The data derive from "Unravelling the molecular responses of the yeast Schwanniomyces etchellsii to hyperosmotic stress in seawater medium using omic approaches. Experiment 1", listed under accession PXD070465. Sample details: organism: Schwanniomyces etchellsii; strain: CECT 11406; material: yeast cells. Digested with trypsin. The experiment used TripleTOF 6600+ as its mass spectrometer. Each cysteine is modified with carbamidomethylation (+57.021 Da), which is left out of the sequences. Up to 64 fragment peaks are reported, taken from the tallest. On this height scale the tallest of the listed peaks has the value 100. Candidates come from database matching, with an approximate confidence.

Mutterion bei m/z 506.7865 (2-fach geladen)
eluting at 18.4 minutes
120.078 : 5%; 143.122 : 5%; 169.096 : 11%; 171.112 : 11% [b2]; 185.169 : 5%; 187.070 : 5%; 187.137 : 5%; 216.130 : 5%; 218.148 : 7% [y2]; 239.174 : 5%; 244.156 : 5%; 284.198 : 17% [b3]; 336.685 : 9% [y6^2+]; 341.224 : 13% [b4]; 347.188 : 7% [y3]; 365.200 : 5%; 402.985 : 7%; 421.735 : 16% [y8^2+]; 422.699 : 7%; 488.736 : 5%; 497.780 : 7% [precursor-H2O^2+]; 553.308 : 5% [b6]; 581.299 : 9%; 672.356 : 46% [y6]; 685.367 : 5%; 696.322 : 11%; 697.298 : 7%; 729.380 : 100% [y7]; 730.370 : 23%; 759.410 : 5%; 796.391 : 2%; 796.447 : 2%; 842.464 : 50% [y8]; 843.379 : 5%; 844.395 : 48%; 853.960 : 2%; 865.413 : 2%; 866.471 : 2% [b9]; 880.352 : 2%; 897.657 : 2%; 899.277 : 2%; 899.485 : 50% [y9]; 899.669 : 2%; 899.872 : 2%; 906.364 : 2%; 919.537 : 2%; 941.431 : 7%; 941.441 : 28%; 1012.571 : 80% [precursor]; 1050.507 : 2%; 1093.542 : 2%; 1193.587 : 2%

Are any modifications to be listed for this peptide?
No.

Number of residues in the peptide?
It contains 10 residues.

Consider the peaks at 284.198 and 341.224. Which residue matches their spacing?
The spacing comes out at 57.026. That corresponds to glycine (G), residue mass 57.021.

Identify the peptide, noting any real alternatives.
LGLGPDLEAK
Reliability: 99%
Other contenders: -